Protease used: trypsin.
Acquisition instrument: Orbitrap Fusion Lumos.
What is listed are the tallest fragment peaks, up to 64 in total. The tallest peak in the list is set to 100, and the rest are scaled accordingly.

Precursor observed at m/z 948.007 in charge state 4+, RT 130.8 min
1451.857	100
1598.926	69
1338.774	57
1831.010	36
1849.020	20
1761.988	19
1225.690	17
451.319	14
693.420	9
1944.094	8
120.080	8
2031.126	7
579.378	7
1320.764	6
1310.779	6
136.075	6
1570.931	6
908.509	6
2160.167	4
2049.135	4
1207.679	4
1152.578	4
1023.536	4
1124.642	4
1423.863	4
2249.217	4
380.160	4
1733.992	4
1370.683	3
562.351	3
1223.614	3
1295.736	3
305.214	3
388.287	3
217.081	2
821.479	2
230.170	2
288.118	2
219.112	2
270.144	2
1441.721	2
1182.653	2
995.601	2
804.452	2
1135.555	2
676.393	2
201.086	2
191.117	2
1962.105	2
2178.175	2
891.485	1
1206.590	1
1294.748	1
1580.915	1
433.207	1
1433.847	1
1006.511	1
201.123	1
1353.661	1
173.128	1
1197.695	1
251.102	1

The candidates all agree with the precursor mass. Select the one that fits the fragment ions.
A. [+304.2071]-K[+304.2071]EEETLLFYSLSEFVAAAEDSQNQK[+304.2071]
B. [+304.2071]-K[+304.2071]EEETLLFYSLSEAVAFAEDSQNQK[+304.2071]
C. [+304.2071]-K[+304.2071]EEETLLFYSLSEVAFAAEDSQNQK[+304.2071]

B fits best. Compare the matched b and y ions: 19 for A, 22 for B and 20 for C.

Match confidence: 99%
Marked peaks: 120.080 F immonium, 136.075 Y immonium, 173.128 internal-SL-28, 191.117 internal-AF-28, 201.086 internal-EA, 201.123 internal-SL, 217.081 internal-SE, 219.112 internal-AF, 251.102 internal-YS, 288.118 internal-SEA, 305.214 cleaved tag, 451.319 y1, 562.351 y2-17, 579.378 y2, 676.393 y3-17, 693.420 y3, 804.452 y4-17, 821.479 y4, 891.485 y5-17, 908.509 y5, 995.601 b3, 1006.511 y6-17, 1023.536 y6, 1124.642 b4, 1135.555 y7-17, 1152.578 y7, 1197.695 a5, 1206.590 y8-17, 1207.679 b5-18, 1223.614 y8, 1225.690 b5, 1310.779 a6, 1320.764 b6-18, 1338.774 b6, 1353.661 y9-17, 1370.683 y9, 1423.863 a7, 1433.847 b7-18, 1441.721 y10, 1451.857 b7, 1570.931 a8, 1580.915 b8-18, 1598.926 b8, 1733.992 a9, 1761.988 b9, 1831.010 b10-18, 1849.020 b10, 1944.094 b11-18, 1962.105 b11, 2031.126 b12-18, 2049.135 b12, 2160.167 b13-18, 2178.175 b13, 2249.217 b14